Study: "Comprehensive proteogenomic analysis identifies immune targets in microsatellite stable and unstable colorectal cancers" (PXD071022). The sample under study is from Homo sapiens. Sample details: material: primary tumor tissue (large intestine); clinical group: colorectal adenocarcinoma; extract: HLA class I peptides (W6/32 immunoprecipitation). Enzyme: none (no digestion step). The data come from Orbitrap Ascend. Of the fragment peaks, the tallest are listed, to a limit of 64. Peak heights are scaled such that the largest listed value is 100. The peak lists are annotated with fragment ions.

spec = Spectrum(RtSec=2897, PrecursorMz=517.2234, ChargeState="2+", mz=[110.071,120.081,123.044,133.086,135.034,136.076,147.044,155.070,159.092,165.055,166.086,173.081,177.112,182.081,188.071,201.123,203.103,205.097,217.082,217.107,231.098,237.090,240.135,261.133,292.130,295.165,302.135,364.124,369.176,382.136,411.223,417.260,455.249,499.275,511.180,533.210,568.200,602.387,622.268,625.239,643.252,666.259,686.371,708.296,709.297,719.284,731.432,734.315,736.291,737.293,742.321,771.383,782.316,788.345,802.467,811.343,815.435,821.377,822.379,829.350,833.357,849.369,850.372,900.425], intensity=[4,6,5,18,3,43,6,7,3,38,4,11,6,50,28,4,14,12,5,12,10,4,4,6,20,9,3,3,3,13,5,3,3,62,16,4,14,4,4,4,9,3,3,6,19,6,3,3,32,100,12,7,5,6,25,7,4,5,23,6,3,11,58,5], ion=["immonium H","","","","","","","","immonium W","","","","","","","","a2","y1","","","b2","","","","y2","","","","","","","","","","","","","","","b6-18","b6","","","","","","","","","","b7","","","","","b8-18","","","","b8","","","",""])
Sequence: ETHGM(ox)AVSW (prob. 90%)
Modifications: oxidation on M5 | Chemical formula: C44H64N12O15S | Monoisotopic mass: 1032.4335 Da | Precursor error: -1.2 ppm | Intensity explained: 12% | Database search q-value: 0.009 | Measured neutral mass: 1032.432 Da | Order not shown by the fragments: E1-T2, H3-A6
Probable co-eluting peptide: DEHEGPALY (2+, m/z 515.73): 182.081 is y1; 295.165 is y2; 382.136 is b3; 511.180 is b4; 568.200 is b5; 736.291 is b7; 849.369 is b8